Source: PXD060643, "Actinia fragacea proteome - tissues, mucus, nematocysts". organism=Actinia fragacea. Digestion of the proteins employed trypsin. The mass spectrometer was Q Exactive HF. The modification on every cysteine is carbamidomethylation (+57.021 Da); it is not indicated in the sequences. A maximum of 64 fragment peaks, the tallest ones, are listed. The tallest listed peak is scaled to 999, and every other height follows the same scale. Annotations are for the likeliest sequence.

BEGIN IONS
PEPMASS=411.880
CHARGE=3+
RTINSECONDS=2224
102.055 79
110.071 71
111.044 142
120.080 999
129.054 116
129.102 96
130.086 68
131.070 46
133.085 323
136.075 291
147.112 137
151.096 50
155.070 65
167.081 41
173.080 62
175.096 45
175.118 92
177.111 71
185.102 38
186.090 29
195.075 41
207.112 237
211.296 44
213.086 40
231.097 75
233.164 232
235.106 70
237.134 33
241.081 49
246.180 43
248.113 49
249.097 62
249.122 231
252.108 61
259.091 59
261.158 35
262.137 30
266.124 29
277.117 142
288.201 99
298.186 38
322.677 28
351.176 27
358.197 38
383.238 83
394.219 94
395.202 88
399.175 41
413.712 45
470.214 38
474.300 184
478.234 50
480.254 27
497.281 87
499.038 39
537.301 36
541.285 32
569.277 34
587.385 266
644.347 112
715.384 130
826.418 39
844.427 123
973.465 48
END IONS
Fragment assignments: 147.112 -> y1, 246.180 -> y2, 383.238 -> y3, 497.281 -> y4, 644.347 -> y5, 322.677 -> y5++, 715.384 -> y6, 358.197 -> y6++, 844.427 -> y7, 973.465 -> y8, 261.158 -> b2, 129.102 -> y1-H2O, 130.086 -> y1-NH3, 480.254 -> y4-NH3, 826.418 -> y7-H2O, 413.712 -> y7-H2O++, 478.234 -> y8-H2O++, 233.164 -> a2, 351.176 -> internal NHV, 399.175 -> internal FNH, 470.214 -> internal AFNH, 102.055 -> Imm-E, 110.071 -> Imm-H, 120.080 -> Imm-F
First choice: LFEEAFNHVK [99%]
Calculated mass: 1232.6190 Da
From protein: Alanine--glyoxylate aminotransferase (LOC116300507, A0A6P8ICF4)
Protein positions: 384-393
Observed mass: 1232.618 Da
Stretches of unproven order: L1-F2